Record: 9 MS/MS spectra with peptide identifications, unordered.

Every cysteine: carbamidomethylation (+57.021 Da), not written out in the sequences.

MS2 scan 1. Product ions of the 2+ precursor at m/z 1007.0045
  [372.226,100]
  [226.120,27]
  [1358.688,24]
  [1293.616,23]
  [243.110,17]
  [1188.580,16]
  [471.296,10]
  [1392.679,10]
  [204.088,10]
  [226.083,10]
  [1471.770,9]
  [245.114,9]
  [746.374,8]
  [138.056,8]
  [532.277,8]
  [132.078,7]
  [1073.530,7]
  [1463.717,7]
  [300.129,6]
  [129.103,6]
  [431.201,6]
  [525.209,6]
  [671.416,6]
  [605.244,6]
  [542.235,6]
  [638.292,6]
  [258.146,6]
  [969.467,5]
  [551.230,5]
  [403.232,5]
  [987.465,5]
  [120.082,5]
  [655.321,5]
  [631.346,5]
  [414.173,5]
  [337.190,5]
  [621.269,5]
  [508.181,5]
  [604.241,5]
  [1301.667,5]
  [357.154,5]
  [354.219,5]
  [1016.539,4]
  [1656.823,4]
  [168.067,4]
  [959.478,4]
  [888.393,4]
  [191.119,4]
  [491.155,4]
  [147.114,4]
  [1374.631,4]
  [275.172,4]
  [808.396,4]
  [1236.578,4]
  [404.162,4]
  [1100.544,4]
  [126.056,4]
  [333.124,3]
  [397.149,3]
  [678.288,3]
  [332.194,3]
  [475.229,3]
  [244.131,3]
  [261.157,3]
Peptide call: NQNGQLGLGDTEDSLVPQK (99%)
Elemental formula: C83H137N25O33
Precursor mass error: +6.6 ppm
Backbone bonds with an ion: 13 of 18
Order taken from the database: N1-Q2, G9-D10, T11-D13, S14-L15
Matched peaks:
  [372.226,100] = y3
  [226.120,27] = internal-PQ
  [1358.688,24] = y13
  [1293.616,23] = unassigned
  [243.110,17] = b2
  [1188.580,16] = y11
  [471.296,10] = y4
  [1392.679,10] = unassigned
  [204.088,10] = unassigned
  [226.083,10] = b2-NH3
  [1471.770,9] = y14
  [245.114,9] = unassigned
  [746.374,8] = unassigned
  [138.056,8] = unassigned
  [532.277,8] = unassigned
  [132.078,7] = unassigned
  [1073.530,7] = unassigned
  [1463.717,7] = unassigned
  [300.129,6] = unassigned
  [129.103,6] = y1-H2O
  [431.201,6] = unassigned
  [525.209,6] = b5-NH3
  [671.416,6] = y6
  [605.244,6] = unassigned
  [542.235,6] = b5
  [638.292,6] = b6-NH3
  [258.146,6] = y2-NH3
  [969.467,5] = unassigned
  [551.230,5] = unassigned
  [403.232,5] = unassigned
  [987.465,5] = unassigned
  [120.082,5] = unassigned
  [655.321,5] = b6
  [631.346,5] = unassigned
  [414.173,5] = b4
  [337.190,5] = unassigned
  [621.269,5] = unassigned
  [508.181,5] = unassigned
  [604.241,5] = unassigned
  [1301.667,5] = y12
  [357.154,5] = b3
  [354.219,5] = unassigned
  [1016.539,4] = y9
  [1656.823,4] = unassigned
  [168.067,4] = unassigned
  [959.478,4] = unassigned
  [888.393,4] = unassigned
  [191.119,4] = unassigned
  [491.155,4] = unassigned
  [147.114,4] = y1
  [1374.631,4] = unassigned
  [275.172,4] = y2
  [808.396,4] = b8-NH3
  [1236.578,4] = unassigned
  [404.162,4] = unassigned
  [1100.544,4] = unassigned
  [126.056,4] = unassigned
  [333.124,3] = unassigned
  [397.149,3] = b4-NH3
  [678.288,3] = unassigned
  [332.194,3] = unassigned
  [475.229,3] = unassigned
  [244.131,3] = unassigned
  [261.157,3] = unassigned

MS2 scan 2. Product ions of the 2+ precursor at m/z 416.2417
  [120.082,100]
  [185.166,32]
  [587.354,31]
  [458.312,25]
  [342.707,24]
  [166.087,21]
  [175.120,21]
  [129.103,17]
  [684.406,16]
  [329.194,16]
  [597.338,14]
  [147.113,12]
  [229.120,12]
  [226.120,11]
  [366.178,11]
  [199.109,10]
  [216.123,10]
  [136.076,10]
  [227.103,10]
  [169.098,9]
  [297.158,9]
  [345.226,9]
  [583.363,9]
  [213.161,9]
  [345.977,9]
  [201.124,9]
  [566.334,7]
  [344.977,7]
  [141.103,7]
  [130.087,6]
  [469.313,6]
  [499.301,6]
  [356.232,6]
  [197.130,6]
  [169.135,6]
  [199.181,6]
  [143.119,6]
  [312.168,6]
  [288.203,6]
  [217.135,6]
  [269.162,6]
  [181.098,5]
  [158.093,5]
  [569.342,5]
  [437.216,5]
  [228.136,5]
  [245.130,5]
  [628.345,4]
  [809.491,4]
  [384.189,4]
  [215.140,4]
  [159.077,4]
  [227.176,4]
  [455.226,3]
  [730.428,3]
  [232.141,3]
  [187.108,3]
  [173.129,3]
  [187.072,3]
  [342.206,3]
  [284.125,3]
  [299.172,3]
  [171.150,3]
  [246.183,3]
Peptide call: FPELGLR (99%)
Elemental formula: C39H62N10O10
Precursor mass error: +4.6 ppm
Backbone bonds with an ion: 6 of 6
Order taken from the database: none
Matched peaks:
  [120.082,100] = imm(F)
  [185.166,32] = unassigned
  [587.354,31] = y5
  [458.312,25] = y4
  [342.707,24] = y6 2+
  [166.087,21] = unassigned
  [175.120,21] = y1
  [129.103,17] = unassigned
  [684.406,16] = y6
  [329.194,16] = unassigned
  [597.338,14] = unassigned
  [147.113,12] = unassigned
  [229.120,12] = unassigned
  [226.120,11] = unassigned
  [366.178,11] = unassigned
  [199.109,10] = unassigned
  [216.123,10] = unassigned
  [136.076,10] = unassigned
  [227.103,10] = unassigned
  [169.098,9] = unassigned
  [297.158,9] = unassigned
  [345.226,9] = y3
  [583.363,9] = unassigned
  [213.161,9] = unassigned
  [345.977,9] = unassigned
  [201.124,9] = unassigned
  [566.334,7] = unassigned
  [344.977,7] = unassigned
  [141.103,7] = unassigned
  [130.087,6] = unassigned
  [469.313,6] = unassigned
  [499.301,6] = unassigned
  [356.232,6] = unassigned
  [197.130,6] = unassigned
  [169.135,6] = unassigned
  [199.181,6] = unassigned
  [143.119,6] = unassigned
  [312.168,6] = unassigned
  [288.203,6] = y2
  [217.135,6] = a2
  [269.162,6] = unassigned
  [181.098,5] = unassigned
  [158.093,5] = y1-NH3
  [569.342,5] = y5-H2O
  [437.216,5] = unassigned
  [228.136,5] = unassigned
  [245.130,5] = b2
  [628.345,4] = unassigned
  [809.491,4] = unassigned
  [384.189,4] = unassigned
  [215.140,4] = unassigned
  [159.077,4] = unassigned
  [227.176,4] = unassigned
  [455.226,3] = unassigned
  [730.428,3] = unassigned
  [232.141,3] = unassigned
  [187.108,3] = unassigned
  [173.129,3] = unassigned
  [187.072,3] = unassigned
  [342.206,3] = unassigned
  [284.125,3] = unassigned
  [299.172,3] = unassigned
  [171.150,3] = unassigned
  [246.183,3] = unassigned

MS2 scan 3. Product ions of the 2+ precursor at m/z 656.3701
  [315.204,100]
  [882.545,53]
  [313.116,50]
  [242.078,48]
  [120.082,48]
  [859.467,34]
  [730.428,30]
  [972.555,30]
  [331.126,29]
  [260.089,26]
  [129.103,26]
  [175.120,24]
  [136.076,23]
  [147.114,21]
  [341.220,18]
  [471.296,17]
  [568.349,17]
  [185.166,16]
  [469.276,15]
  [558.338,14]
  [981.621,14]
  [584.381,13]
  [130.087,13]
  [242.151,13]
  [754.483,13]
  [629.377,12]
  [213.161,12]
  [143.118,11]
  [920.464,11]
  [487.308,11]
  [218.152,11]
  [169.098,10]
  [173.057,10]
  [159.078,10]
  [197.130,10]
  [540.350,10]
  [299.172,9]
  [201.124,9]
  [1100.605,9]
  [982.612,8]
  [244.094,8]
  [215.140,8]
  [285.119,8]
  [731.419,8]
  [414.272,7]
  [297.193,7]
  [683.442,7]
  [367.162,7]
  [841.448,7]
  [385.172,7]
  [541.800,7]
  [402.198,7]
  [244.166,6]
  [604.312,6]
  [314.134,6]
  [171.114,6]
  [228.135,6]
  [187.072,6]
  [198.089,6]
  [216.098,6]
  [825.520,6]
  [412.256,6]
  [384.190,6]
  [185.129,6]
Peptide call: DGSAVGAAVLGVPAK (99%)
Elemental formula: C57H98N16O19
Precursor mass error: +4.7 ppm
Backbone bonds with an ion: 13 of 14
Order taken from the database: D1-G2
Matched peaks:
  [315.204,100] = y3
  [882.545,53] = y10
  [313.116,50] = b4-H2O
  [242.078,48] = b3-H2O
  [120.082,48] = unassigned
  [859.467,34] = unassigned
  [730.428,30] = unassigned
  [972.555,30] = unassigned
  [331.126,29] = b4
  [260.089,26] = b3
  [129.103,26] = y1-H2O
  [175.120,24] = unassigned
  [136.076,23] = unassigned
  [147.114,21] = y1
  [341.220,18] = internal-AVLG
  [471.296,17] = y5
  [568.349,17] = unassigned
  [185.166,16] = internal-VL-CO
  [469.276,15] = unassigned
  [558.338,14] = unassigned
  [981.621,14] = y11
  [584.381,13] = y6
  [130.087,13] = y1-NH3
  [242.151,13] = internal-AAV
  [754.483,13] = y8
  [629.377,12] = unassigned
  [213.161,12] = internal-VL
  [143.118,11] = internal-AV-CO
  [920.464,11] = unassigned
  [487.308,11] = unassigned
  [218.152,11] = y2
  [169.098,10] = internal-PA
  [173.057,10] = b2
  [159.078,10] = internal-SA
  [197.130,10] = internal-VP
  [540.350,10] = unassigned
  [299.172,9] = internal-AVGA
  [201.124,9] = y2-NH3
  [1100.605,9] = unassigned
  [982.612,8] = unassigned
  [244.094,8] = unassigned
  [215.140,8] = unassigned
  [285.119,8] = unassigned
  [731.419,8] = unassigned
  [414.272,7] = y4
  [297.193,7] = y3-H2O
  [683.442,7] = y7
  [367.162,7] = unassigned
  [841.448,7] = b10
  [385.172,7] = unassigned
  [541.800,7] = unassigned
  [402.198,7] = unassigned
  [244.166,6] = unassigned
  [604.312,6] = unassigned
  [314.134,6] = unassigned
  [171.114,6] = internal-AV
  [228.135,6] = internal-AVG
  [187.072,6] = unassigned
  [198.089,6] = internal-GSA-H2O
  [216.098,6] = internal-GSA
  [825.520,6] = y9
  [412.256,6] = unassigned
  [384.190,6] = unassigned
  [185.129,6] = unassigned

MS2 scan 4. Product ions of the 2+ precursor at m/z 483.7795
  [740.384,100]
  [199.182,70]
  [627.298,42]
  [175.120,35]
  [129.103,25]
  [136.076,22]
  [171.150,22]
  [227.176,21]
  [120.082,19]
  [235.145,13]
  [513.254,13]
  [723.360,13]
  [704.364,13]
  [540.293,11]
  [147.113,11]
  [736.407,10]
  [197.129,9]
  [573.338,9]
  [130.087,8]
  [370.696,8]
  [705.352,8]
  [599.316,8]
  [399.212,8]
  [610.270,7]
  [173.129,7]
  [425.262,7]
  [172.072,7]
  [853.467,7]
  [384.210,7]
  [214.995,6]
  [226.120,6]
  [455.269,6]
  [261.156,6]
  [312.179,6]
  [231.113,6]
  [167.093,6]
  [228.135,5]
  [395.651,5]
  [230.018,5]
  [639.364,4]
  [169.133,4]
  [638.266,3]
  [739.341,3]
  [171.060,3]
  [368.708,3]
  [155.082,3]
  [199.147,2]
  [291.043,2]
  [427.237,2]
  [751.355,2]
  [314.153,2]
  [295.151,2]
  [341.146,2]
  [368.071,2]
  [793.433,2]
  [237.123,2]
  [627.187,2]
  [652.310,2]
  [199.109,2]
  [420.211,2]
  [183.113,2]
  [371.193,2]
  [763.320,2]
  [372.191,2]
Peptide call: LILNNSHR (99%)
Elemental formula: C41H71N15O12
Precursor mass error: +3.9 ppm
Backbone bonds with an ion: 7 of 7
Order taken from the database: none
Matched peaks:
  [740.384,100] = y6
  [199.182,70] = a2
  [627.298,42] = y5
  [175.120,35] = y1
  [129.103,25] = unassigned
  [136.076,22] = unassigned
  [171.150,22] = unassigned
  [227.176,21] = b2
  [120.082,19] = unassigned
  [235.145,13] = unassigned
  [513.254,13] = y4
  [723.360,13] = y6-NH3
  [704.364,13] = unassigned
  [540.293,11] = unassigned
  [147.113,11] = unassigned
  [736.407,10] = unassigned
  [197.129,9] = unassigned
  [573.338,9] = unassigned
  [130.087,8] = unassigned
  [370.696,8] = y6 2+
  [705.352,8] = unassigned
  [599.316,8] = unassigned
  [399.212,8] = y3
  [610.270,7] = y5-NH3
  [173.129,7] = unassigned
  [425.262,7] = unassigned
  [172.072,7] = unassigned
  [853.467,7] = y7
  [384.210,7] = unassigned
  [214.995,6] = unassigned
  [226.120,6] = unassigned
  [455.269,6] = unassigned
  [261.156,6] = unassigned
  [312.179,6] = y2
  [231.113,6] = unassigned
  [167.093,6] = unassigned
  [228.135,5] = internal-LN
  [395.651,5] = unassigned
  [230.018,5] = unassigned
  [639.364,4] = unassigned
  [169.133,4] = unassigned
  [638.266,3] = unassigned
  [739.341,3] = unassigned
  [171.060,3] = unassigned
  [368.708,3] = unassigned
  [155.082,3] = unassigned
  [199.147,2] = unassigned
  [291.043,2] = unassigned
  [427.237,2] = y7 2+
  [751.355,2] = unassigned
  [314.153,2] = y5 2+
  [295.151,2] = y2-NH3
  [341.146,2] = unassigned
  [368.071,2] = unassigned
  [793.433,2] = unassigned
  [237.123,2] = unassigned
  [627.187,2] = unassigned
  [652.310,2] = unassigned
  [199.109,2] = unassigned
  [420.211,2] = unassigned
  [183.113,2] = unassigned
  [371.193,2] = unassigned
  [763.320,2] = unassigned
  [372.191,2] = unassigned

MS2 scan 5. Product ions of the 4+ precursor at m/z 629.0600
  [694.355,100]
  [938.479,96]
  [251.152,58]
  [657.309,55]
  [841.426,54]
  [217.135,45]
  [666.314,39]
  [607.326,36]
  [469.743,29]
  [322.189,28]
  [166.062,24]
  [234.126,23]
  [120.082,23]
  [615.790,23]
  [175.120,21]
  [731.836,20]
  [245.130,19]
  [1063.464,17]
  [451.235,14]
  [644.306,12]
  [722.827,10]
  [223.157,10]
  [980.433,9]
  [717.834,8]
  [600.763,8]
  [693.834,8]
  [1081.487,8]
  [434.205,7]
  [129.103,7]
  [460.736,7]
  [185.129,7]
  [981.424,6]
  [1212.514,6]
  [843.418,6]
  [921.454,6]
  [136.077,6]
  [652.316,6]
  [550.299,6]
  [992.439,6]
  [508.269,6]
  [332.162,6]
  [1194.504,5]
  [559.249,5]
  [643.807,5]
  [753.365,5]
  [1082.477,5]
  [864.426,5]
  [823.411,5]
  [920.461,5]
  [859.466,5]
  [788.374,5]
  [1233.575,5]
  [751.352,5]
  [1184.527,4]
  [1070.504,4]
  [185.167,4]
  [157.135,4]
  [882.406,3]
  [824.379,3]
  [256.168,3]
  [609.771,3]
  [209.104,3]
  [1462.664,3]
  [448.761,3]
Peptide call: IHAWVQEHGGDTMIPFSGVFER (99%)
Elemental formula: C114H165N31O32S
Precursor mass error: +6.0 ppm
Backbone bonds with an ion: 13 of 21
Order taken from the database: I1-H2, V5-D11, F20-E21
Matched peaks:
  [694.355,100] = y6
  [938.479,96] = y8
  [251.152,58] = b2
  [657.309,55] = b12-H2O 2+
  [841.426,54] = y7
  [217.135,45] = internal-PF-CO
  [666.314,39] = b12 2+
  [607.326,36] = y5
  [469.743,29] = y8 2+
  [322.189,28] = b3
  [166.062,24] = unassigned
  [234.126,23] = unassigned
  [120.082,23] = imm(F)
  [615.790,23] = b11 2+
  [175.120,21] = y1
  [731.836,20] = b13 2+
  [245.130,19] = internal-PF
  [1063.464,17] = unassigned
  [451.235,14] = y3
  [644.306,12] = unassigned
  [722.827,10] = b13-H2O 2+
  [223.157,10] = a2
  [980.433,9] = unassigned
  [717.834,8] = unassigned
  [600.763,8] = unassigned
  [693.834,8] = unassigned
  [1081.487,8] = unassigned
  [434.205,7] = y3-NH3
  [129.103,7] = unassigned
  [460.736,7] = y8-H2O 2+
  [185.129,7] = unassigned
  [981.424,6] = unassigned
  [1212.514,6] = unassigned
  [843.418,6] = unassigned
  [921.454,6] = y8-NH3
  [136.077,6] = unassigned
  [652.316,6] = unassigned
  [550.299,6] = y4
  [992.439,6] = unassigned
  [508.269,6] = b4
  [332.162,6] = internal-PFS
  [1194.504,5] = unassigned
  [559.249,5] = unassigned
  [643.807,5] = unassigned
  [753.365,5] = unassigned
  [1082.477,5] = unassigned
  [864.426,5] = unassigned
  [823.411,5] = y7-H2O
  [920.461,5] = y8-H2O
  [859.466,5] = unassigned
  [788.374,5] = b14 2+
  [1233.575,5] = unassigned
  [751.352,5] = unassigned
  [1184.527,4] = unassigned
  [1070.504,4] = unassigned
  [185.167,4] = unassigned
  [157.135,4] = unassigned
  [882.406,3] = unassigned
  [824.379,3] = unassigned
  [256.168,3] = unassigned
  [609.771,3] = unassigned
  [209.104,3] = internal-HA
  [1462.664,3] = b13
  [448.761,3] = unassigned

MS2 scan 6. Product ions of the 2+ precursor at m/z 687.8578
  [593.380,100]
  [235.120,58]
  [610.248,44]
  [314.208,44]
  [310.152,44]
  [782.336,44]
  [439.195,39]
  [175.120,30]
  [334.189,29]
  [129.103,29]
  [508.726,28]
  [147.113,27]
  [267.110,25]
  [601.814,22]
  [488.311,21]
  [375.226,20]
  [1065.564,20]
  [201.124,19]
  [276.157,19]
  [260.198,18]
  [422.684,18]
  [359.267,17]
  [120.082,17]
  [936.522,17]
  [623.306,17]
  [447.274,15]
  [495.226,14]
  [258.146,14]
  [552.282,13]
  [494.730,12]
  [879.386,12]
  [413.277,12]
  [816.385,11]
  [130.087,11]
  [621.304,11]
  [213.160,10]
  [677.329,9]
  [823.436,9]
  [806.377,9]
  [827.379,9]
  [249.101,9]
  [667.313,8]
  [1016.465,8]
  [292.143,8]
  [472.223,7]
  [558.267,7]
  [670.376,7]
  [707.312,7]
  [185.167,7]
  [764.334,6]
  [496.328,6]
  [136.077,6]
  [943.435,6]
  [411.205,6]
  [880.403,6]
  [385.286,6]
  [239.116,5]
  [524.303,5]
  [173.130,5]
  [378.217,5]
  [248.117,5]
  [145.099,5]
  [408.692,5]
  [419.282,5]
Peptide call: TAHEIDDPHVIK (99%)
Elemental formula: C60H95N17O20
Precursor mass error: +5.2 ppm
Backbone bonds with an ion: 10 of 11
Order taken from the database: T1-A2
Matched peaks:
  [593.380,100] = y5
  [235.120,58] = internal-PH
  [610.248,44] = unassigned
  [314.208,44] = unassigned
  [310.152,44] = b3
  [782.336,44] = b7
  [439.195,39] = b4
  [175.120,30] = unassigned
  [334.189,29] = internal-PHV
  [129.103,29] = y1-H2O
  [508.726,28] = b9 2+
  [147.113,27] = y1
  [267.110,25] = internal-HE
  [601.814,22] = y10 2+
  [488.311,21] = unassigned
  [375.226,20] = unassigned
  [1065.564,20] = y9
  [201.124,19] = unassigned
  [276.157,19] = unassigned
  [260.198,18] = y2
  [422.684,18] = unassigned
  [359.267,17] = y3
  [120.082,17] = unassigned
  [936.522,17] = y8
  [623.306,17] = unassigned
  [447.274,15] = internal-PHVI
  [495.226,14] = internal-HEID
  [258.146,14] = unassigned
  [552.282,13] = b5
  [494.730,12] = unassigned
  [879.386,12] = b8
  [413.277,12] = unassigned
  [816.385,11] = unassigned
  [130.087,11] = y1-NH3
  [621.304,11] = unassigned
  [213.160,10] = internal-VI
  [677.329,9] = unassigned
  [823.436,9] = y7
  [806.377,9] = unassigned
  [827.379,9] = unassigned
  [249.101,9] = internal-HE-H2O
  [667.313,8] = b6
  [1016.465,8] = unassigned
  [292.143,8] = b3-H2O
  [472.223,7] = unassigned
  [558.267,7] = b10 2+
  [670.376,7] = unassigned
  [707.312,7] = unassigned
  [185.167,7] = internal-VI-CO
  [764.334,6] = b7-H2O
  [496.328,6] = y4
  [136.077,6] = unassigned
  [943.435,6] = unassigned
  [411.205,6] = unassigned
  [880.403,6] = unassigned
  [385.286,6] = unassigned
  [239.116,5] = internal-HE-CO
  [524.303,5] = unassigned
  [173.130,5] = unassigned
  [378.217,5] = unassigned
  [248.117,5] = unassigned
  [145.099,5] = a2
  [408.692,5] = unassigned
  [419.282,5] = unassigned

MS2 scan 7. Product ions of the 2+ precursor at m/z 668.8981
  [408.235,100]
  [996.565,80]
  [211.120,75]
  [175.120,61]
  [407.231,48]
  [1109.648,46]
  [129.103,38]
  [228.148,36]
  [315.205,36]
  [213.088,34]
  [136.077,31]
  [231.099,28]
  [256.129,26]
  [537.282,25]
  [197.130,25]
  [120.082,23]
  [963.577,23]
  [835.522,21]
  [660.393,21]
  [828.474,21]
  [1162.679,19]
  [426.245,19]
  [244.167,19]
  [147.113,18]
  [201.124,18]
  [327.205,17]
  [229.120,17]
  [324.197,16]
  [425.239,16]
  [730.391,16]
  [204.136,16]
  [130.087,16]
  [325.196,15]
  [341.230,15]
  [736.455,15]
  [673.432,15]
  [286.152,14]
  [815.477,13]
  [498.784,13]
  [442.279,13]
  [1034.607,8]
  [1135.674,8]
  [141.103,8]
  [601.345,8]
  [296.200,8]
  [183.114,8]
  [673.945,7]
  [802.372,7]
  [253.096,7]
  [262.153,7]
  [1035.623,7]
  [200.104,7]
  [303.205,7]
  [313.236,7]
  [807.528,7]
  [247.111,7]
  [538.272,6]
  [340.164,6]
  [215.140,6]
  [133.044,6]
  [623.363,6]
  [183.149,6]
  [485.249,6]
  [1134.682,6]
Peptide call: ARLPANLVQAQR (99%)
Elemental formula: C57H101N21O16
Precursor mass error: +6.1 ppm
Backbone bonds with an ion: 9 of 11
Order taken from the database: A1-R2, P4-A5
Matched peaks:
  [408.235,100] = unassigned
  [996.565,80] = y9
  [211.120,75] = b2-NH3
  [175.120,61] = y1
  [407.231,48] = unassigned
  [1109.648,46] = y10
  [129.103,38] = unassigned
  [228.148,36] = b2
  [315.205,36] = unassigned
  [213.088,34] = unassigned
  [136.077,31] = unassigned
  [231.099,28] = unassigned
  [256.129,26] = unassigned
  [537.282,25] = unassigned
  [197.130,25] = unassigned
  [120.082,23] = unassigned
  [963.577,23] = b9
  [835.522,21] = b8
  [660.393,21] = precursor-NH3 2+
  [828.474,21] = y7
  [1162.679,19] = b11
  [426.245,19] = unassigned
  [244.167,19] = unassigned
  [147.113,18] = unassigned
  [201.124,18] = unassigned
  [327.205,17] = internal-NLV
  [229.120,17] = unassigned
  [324.197,16] = unassigned
  [425.239,16] = unassigned
  [730.391,16] = unassigned
  [204.136,16] = unassigned
  [130.087,16] = unassigned
  [325.196,15] = unassigned
  [341.230,15] = b3
  [736.455,15] = b7
  [673.432,15] = unassigned
  [286.152,14] = y2-NH3
  [815.477,13] = unassigned
  [498.784,13] = y9 2+
  [442.279,13] = unassigned
  [1034.607,8] = b10
  [1135.674,8] = unassigned
  [141.103,8] = unassigned
  [601.345,8] = y5
  [296.200,8] = unassigned
  [183.114,8] = unassigned
  [673.945,7] = unassigned
  [802.372,7] = unassigned
  [253.096,7] = unassigned
  [262.153,7] = unassigned
  [1035.623,7] = unassigned
  [200.104,7] = unassigned
  [303.205,7] = unassigned
  [313.236,7] = a3
  [807.528,7] = a8
  [247.111,7] = unassigned
  [538.272,6] = unassigned
  [340.164,6] = unassigned
  [215.140,6] = unassigned
  [133.044,6] = unassigned
  [623.363,6] = b6
  [183.149,6] = unassigned
  [485.249,6] = y4-NH3
  [1134.682,6] = a11

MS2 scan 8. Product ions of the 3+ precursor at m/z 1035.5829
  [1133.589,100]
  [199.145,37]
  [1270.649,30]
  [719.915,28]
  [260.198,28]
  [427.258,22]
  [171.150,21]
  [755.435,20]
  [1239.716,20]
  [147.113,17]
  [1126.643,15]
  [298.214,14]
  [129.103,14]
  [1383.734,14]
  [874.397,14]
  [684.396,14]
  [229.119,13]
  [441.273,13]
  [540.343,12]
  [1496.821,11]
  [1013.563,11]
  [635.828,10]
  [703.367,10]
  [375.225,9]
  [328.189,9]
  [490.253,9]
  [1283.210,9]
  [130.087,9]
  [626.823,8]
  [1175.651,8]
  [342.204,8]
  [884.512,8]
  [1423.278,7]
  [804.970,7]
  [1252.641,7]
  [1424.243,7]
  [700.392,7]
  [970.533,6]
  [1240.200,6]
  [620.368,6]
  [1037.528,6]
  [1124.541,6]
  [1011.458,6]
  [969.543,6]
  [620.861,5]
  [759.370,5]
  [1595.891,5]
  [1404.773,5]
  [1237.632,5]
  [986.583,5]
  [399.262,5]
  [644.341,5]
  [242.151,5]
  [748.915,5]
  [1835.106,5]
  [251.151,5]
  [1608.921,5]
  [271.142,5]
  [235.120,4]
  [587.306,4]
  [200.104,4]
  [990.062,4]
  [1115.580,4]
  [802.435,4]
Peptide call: VVVELSKEELIQAAVLLHPSFVNVDDIK (99%)
Elemental formula: C142H234N34O43
Precursor mass error: +3.2 ppm
Backbone bonds with an ion: 22 of 27
Order taken from the database: S6-K7, P19-F21, N23-V24
Matched peaks:
  [1133.589,100] = y10
  [199.145,37] = b2
  [1270.649,30] = y11
  [719.915,28] = b13 2+
  [260.198,28] = y2
  [427.258,22] = b4
  [171.150,21] = a2
  [755.435,20] = b14 2+
  [1239.716,20] = b11
  [147.113,17] = y1
  [1126.643,15] = b10
  [298.214,14] = b3
  [129.103,14] = y1-H2O
  [1383.734,14] = y12
  [874.397,14] = unassigned
  [684.396,14] = b12 2+
  [229.119,13] = internal-VE
  [441.273,13] = internal-VVEL
  [540.343,12] = b5
  [1496.821,11] = y13
  [1013.563,11] = b9
  [635.828,10] = y11 2+
  [703.367,10] = y6
  [375.225,9] = y3
  [328.189,9] = internal-VVE
  [490.253,9] = y4
  [1283.210,9] = y23 2+
  [130.087,9] = y1-NH3
  [626.823,8] = y11-H2O 2+
  [1175.651,8] = y21 2+
  [342.204,8] = internal-VEL
  [884.512,8] = b8
  [1423.278,7] = b26 2+
  [804.970,7] = b15 2+
  [1252.641,7] = y11-H2O
  [1424.243,7] = unassigned
  [700.392,7] = unassigned
  [970.533,6] = unassigned
  [1240.200,6] = unassigned
  [620.368,6] = b11 2+
  [1037.528,6] = unassigned
  [1124.541,6] = unassigned
  [1011.458,6] = unassigned
  [969.543,6] = y26 3+
  [620.861,5] = unassigned
  [759.370,5] = unassigned
  [1595.891,5] = y14
  [1404.773,5] = unassigned
  [1237.632,5] = unassigned
  [986.583,5] = b18 2+
  [399.262,5] = a4
  [644.341,5] = internal-PSFVNV
  [242.151,5] = internal-IQ
  [748.915,5] = y13 2+
  [1835.106,5] = b17
  [251.151,5] = internal-LH
  [1608.921,5] = b15
  [271.142,5] = internal-QAA
  [235.120,4] = internal-HP
  [587.306,4] = unassigned
  [200.104,4] = internal-QA
  [990.062,4] = y18 2+
  [1115.580,4] = y10-H2O
  [802.435,4] = y7

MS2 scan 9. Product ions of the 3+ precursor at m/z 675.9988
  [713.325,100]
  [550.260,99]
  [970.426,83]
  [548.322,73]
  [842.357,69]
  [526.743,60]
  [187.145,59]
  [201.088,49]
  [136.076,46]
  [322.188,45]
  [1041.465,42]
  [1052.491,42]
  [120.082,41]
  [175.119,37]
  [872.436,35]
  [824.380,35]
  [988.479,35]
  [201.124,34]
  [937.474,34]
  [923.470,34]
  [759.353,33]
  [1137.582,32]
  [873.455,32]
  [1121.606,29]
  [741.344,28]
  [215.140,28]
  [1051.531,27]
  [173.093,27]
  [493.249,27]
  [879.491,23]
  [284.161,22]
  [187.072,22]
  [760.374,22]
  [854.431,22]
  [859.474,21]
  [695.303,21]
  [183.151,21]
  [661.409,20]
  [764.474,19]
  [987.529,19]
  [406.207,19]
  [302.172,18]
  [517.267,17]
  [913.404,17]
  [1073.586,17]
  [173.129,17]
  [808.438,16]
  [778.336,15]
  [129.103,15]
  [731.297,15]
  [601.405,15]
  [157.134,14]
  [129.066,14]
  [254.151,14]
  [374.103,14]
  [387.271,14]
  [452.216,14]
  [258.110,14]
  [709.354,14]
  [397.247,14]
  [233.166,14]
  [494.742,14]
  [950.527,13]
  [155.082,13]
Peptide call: TAEQDTIILAGAEYGSGSSR (99%)
Elemental formula: C84H136N24O34
Precursor mass error: +4.7 ppm
Backbone bonds with an ion: 11 of 19
Order taken from the database: T1-A2, E3-I7, G15-S16, G17-S19
Matched peaks:
  [713.325,100] = y7
  [550.260,99] = y6
  [970.426,83] = y10
  [548.322,73] = unassigned
  [842.357,69] = y8
  [526.743,60] = unassigned
  [187.145,59] = unassigned
  [201.088,49] = unassigned
  [136.076,46] = imm(Y)
  [322.188,45] = unassigned
  [1041.465,42] = y11
  [1052.491,42] = unassigned
  [120.082,41] = unassigned
  [175.119,37] = y1
  [872.436,35] = b8
  [824.380,35] = unassigned
  [988.479,35] = unassigned
  [201.124,34] = unassigned
  [937.474,34] = unassigned
  [923.470,34] = unassigned
  [759.353,33] = b7
  [1137.582,32] = unassigned
  [873.455,32] = unassigned
  [1121.606,29] = unassigned
  [741.344,28] = b7-H2O
  [215.140,28] = unassigned
  [1051.531,27] = unassigned
  [173.093,27] = b2
  [493.249,27] = unassigned
  [879.491,23] = unassigned
  [284.161,22] = unassigned
  [187.072,22] = unassigned
  [760.374,22] = unassigned
  [854.431,22] = b8-H2O
  [859.474,21] = unassigned
  [695.303,21] = unassigned
  [183.151,21] = unassigned
  [661.409,20] = unassigned
  [764.474,19] = unassigned
  [987.529,19] = unassigned
  [406.207,19] = y4
  [302.172,18] = unassigned
  [517.267,17] = unassigned
  [913.404,17] = y9
  [1073.586,17] = unassigned
  [173.129,17] = unassigned
  [808.438,16] = unassigned
  [778.336,15] = unassigned
  [129.103,15] = unassigned
  [731.297,15] = unassigned
  [601.405,15] = unassigned
  [157.134,14] = unassigned
  [129.066,14] = unassigned
  [254.151,14] = unassigned
  [374.103,14] = unassigned
  [387.271,14] = unassigned
  [452.216,14] = unassigned
  [258.110,14] = internal-GAE
  [709.354,14] = unassigned
  [397.247,14] = unassigned
  [233.166,14] = unassigned
  [494.742,14] = unassigned
  [950.527,13] = unassigned
  [155.082,13] = b2-H2O

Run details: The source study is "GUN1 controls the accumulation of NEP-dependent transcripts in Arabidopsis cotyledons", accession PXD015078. Organism(s): Arabidopsis thaliana. For digestion, trypsin was used. Recorded on Q Exactive.